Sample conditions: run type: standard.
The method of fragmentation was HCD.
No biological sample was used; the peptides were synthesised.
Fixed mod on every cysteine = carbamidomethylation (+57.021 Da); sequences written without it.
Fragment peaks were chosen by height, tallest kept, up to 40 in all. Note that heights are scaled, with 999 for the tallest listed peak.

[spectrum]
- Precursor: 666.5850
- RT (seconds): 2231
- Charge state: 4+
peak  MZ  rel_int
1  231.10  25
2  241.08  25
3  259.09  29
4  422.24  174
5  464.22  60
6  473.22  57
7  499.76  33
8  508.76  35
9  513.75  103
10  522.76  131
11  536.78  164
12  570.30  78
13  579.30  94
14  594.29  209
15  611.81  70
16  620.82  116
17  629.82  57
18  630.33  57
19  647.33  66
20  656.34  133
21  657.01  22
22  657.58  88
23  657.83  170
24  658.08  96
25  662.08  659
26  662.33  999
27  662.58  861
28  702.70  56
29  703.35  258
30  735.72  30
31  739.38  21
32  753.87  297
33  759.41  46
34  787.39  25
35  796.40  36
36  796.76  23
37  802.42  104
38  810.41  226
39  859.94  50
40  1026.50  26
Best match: EEEAVHHLVLTAFDGGDPVRSGTAR (confidence 99%)
Elemental formula: C114H179N35O39; Precursor mass error: +0.4 ppm; Intensity explained: 90%; Backbone bonds with an ion: 12 of 24; Stretches of unproven order: H7-L8, A12-F13, G15-D17, P18-R25
Ions assigned:
a2: 231.10
b2-H2O: 241.08
b2: 259.09
y8++: 422.24
b8-H2O++: 464.22
b8++: 473.22
y10-NH3++: 499.76
b9-H2O++: 513.75
b9++: 522.76
y11++: 536.78
b10-H2O++: 570.30
b10++: 579.30
y12++: 594.29
b11-H2O++: 620.82
b11++: 629.82
y6-NH3: 630.33
b12-H2O++: 656.34
y19+++: 657.01
precursor-H2O++++: 662.08
precursor-NH3++++: 662.33
precursor-NH3++++ 13C: 662.58
y20+++: 702.70
y14++: 703.35
y21+++: 735.72
y15++: 753.87
y22+++: 759.41
b14-H2O++: 787.39
b14++: 796.40
y23+++: 802.42
y16++: 810.41
y17++: 859.94
b9-H2O: 1026.50